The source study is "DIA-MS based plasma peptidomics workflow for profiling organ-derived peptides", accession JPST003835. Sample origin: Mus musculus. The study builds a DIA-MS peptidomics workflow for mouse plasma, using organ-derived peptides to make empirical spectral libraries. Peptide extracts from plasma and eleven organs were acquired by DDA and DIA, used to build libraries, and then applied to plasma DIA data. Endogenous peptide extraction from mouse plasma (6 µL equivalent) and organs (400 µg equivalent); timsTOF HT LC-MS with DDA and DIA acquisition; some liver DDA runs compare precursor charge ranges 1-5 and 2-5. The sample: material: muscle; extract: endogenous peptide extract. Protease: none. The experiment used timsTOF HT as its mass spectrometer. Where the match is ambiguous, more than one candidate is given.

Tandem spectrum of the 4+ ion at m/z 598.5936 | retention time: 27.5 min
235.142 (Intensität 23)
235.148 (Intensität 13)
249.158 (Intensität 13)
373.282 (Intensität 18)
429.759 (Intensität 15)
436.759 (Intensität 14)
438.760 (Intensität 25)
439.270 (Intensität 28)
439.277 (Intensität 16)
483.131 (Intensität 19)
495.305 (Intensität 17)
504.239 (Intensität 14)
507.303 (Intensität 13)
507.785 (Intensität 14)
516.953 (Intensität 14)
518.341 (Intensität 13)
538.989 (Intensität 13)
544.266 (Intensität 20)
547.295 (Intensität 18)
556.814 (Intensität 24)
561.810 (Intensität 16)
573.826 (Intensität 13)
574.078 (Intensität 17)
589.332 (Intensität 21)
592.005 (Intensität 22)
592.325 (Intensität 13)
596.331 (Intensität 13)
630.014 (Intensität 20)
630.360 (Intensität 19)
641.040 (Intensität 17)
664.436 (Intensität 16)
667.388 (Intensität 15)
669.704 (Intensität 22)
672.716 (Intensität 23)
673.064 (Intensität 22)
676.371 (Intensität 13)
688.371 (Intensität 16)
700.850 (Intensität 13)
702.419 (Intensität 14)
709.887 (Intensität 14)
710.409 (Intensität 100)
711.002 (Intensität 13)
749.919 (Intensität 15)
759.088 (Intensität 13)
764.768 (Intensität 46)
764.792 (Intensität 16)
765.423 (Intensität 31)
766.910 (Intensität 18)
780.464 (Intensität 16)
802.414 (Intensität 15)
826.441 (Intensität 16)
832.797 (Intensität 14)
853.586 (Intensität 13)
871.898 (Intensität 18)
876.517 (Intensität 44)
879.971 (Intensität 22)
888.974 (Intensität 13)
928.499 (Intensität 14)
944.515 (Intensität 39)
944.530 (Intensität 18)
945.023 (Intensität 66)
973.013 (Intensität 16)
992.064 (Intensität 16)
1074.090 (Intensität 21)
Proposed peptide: VYLKLGGKNYELHPDKYILK (99%)
Chemical formula: C114H179N27O29 | Monoisotopic mass: 2390.3362 Da | Precursor mass error: +3.8 ppm | Share of listed intensity explained: 42% | Bonds covered: 11 of 19 | Measured neutral mass: 2390.345 Da | Order not fixed by the main ion series: G6-K8, Y10-H13, P14-D15, I18-K20
Peak identities: 373.28 -> y3, 664.44 -> y5, 876.52 -> y7, 438.76 -> y7++, 709.89 -> y11++, 766.91 -> y12++, 592.33 -> y15+++, 944.52 -> y16++, 630.01 -> y16+++, 672.72 -> y17+++, 710.41 -> y18+++, 764.77 -> y19+++, 573.83 -> y19++++, 928.50 -> b16++, 429.76 -> y7-H2O++, 749.92 -> b13-NH3++, 235.14 -> a2, 574.08 -> y19++++ isotope, 945.02 -> y16++ isotope